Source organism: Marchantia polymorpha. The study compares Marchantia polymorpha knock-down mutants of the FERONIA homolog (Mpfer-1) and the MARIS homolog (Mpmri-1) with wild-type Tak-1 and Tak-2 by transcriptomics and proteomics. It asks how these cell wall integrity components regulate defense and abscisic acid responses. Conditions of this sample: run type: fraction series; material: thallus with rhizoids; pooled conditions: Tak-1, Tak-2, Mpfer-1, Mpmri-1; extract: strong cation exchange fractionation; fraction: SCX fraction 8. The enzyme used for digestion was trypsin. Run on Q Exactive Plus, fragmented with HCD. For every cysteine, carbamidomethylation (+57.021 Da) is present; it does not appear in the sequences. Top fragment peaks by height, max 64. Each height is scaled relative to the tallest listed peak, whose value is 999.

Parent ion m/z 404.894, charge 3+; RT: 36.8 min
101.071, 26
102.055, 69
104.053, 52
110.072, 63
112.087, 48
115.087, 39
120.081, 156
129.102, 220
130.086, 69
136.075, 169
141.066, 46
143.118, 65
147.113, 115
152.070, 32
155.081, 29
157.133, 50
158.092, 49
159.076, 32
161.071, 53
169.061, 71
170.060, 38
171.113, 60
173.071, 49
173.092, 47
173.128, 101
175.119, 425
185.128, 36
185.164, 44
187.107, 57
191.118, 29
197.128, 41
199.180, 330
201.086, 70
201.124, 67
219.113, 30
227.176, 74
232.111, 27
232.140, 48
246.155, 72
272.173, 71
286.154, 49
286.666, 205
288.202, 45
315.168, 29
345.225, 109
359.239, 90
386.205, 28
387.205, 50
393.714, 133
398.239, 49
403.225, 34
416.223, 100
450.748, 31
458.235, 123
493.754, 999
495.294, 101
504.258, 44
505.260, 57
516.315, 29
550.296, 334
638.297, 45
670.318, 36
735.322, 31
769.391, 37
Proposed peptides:
* LLAEVDRPGSR (confident)
Formula: C51H89N17O17 | Calculated monoisotopic mass: 1211.6622 Da | Matched intensity: 53% | Backbone bonds with an ion: 7 of 10 | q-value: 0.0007 | Source protein: Kinesin motor domain-containing protein (Mp_1g23880, A0AAF6ATM3) | Location: 972-982 | Measured neutral mass: 1211.660 Da | Order not fixed by the main ion series: V5-D6, P8-S10
Labelled peaks: 102.055 [imm(E)]; 112.087 [imm(R-NH3)]; 155.081 [int. PG]; 157.133 [int. LA-CO]; 158.092 [y1-NH3]; 173.092 [int. AE-CO]; 175.119 [y1]; 185.128 [int. LA]; 199.180 [a2]; 201.086 [int. AE]; 227.176 [b2]; 286.666 [y5++]; 393.714 [y7++]; 416.223 [y4]; 458.235 [y8++]; 493.754 [y9++]; 550.296 [y10++]; 769.391 [y7-NH3]